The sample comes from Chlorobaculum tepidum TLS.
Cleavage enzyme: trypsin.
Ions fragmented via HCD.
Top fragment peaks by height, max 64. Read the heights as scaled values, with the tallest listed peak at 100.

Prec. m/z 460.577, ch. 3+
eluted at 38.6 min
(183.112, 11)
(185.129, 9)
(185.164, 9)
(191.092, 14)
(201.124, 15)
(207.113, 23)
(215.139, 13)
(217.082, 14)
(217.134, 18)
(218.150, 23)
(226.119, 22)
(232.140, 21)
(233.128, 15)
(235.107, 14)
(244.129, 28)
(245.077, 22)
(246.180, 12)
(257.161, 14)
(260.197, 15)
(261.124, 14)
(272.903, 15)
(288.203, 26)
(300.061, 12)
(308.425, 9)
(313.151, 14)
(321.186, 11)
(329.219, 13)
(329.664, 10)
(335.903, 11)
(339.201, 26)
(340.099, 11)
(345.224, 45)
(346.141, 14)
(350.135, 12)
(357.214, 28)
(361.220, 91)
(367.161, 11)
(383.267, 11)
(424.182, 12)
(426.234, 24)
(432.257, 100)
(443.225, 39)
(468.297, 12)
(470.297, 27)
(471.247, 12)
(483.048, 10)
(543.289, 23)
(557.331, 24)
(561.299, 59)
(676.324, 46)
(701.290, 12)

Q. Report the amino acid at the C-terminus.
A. Residue: arginine (R).

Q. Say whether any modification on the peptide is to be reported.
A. No modification to report.

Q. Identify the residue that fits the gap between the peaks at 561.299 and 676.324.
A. The difference is 115.025, which corresponds to aspartate (D), residue mass 115.027.

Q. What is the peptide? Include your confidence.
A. DKLLSFDEASVR (prob. 99%)

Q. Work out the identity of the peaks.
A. y4 at 432.257, y3 at 361.220, y5 at 561.299, y6 at 676.324, b3 at 357.214, b2 at 244.129, b4 at 470.297, b3-H2O at 339.201, b5 at 557.331, internal SF-CO at 207.113, y5-H2O at 543.289, b2-H2O at 226.119, internal DE at 245.077, internal LS at 201.124, internal DE-CO at 217.082, internal SF at 235.107, y2-NH3 at 257.161, a3 at 329.219, internal SFD at 350.135, internal LS-H2O at 183.112, y6-H2O^2 at 329.664

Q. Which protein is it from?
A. DUF1207 domain-containing protein (CT1801, Q8KBI6), residues 121 to 132.

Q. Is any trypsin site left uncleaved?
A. Cleavage did not occur after K2; the total is 1.

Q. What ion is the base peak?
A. The peak at m/z 432.257 is y4: the last 4 residues (ASVR), charge 1+.